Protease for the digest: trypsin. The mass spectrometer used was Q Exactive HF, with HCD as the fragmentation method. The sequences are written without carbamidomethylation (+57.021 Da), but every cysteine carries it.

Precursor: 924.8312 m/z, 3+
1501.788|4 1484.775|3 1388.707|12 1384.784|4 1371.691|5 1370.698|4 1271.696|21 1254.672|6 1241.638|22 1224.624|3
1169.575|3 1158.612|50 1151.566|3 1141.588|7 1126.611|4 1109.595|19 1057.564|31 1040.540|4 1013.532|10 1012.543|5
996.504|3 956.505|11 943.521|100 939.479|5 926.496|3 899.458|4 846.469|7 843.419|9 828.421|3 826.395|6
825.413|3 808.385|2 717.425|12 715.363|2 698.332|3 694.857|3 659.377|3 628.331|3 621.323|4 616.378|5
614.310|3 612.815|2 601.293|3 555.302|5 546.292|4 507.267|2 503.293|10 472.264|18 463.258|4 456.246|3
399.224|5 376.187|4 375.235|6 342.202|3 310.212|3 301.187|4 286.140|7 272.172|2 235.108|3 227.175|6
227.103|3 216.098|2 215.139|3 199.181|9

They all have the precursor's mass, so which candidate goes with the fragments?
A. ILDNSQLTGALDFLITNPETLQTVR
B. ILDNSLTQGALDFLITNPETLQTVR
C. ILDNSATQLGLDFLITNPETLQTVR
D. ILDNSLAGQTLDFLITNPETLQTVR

ILDNSATQLGLDFLITNPETLQTVR, option C.

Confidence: firm, 99%
Ion assignments: [(199.18, "a2"), (215.14, "int IT"), (216.10, "int TN"), (227.10, "int PE"), (227.18, "b2"), (286.14, "int GLD"), (342.20, "b3"), (375.24, "y3"), (376.19, "int LDF"), (399.22, "int LGLD"), (456.25, "b4"), (463.26, "y8-H2O++"), (472.26, "y8++"), (503.29, "y4"), (614.31, "b6"), (616.38, "y5"), (698.33, "b7-NH3"), (715.36, "b7"), (717.43, "y6"), (825.41, "b8-H2O"), (826.40, "b8-NH3"), (843.42, "b8"), (846.47, "y7"), (926.50, "y8-NH3"), (939.48, "b9-NH3"), (943.52, "y8"), (956.51, "b9"), (996.50, "b10-NH3"), (1013.53, "b10"), (1040.54, "y9-NH3"), (1057.56, "y9"), (1126.61, "b11"), (1141.59, "y10-NH3"), (1158.61, "y10"), (1241.64, "b12"), (1254.67, "y11-NH3"), (1271.70, "y11"), (1370.70, "b13-H2O"), (1371.69, "b13-NH3"), (1384.78, "y12"), (1388.71, "b13"), (1484.78, "b14-NH3"), (1501.79, "b14")]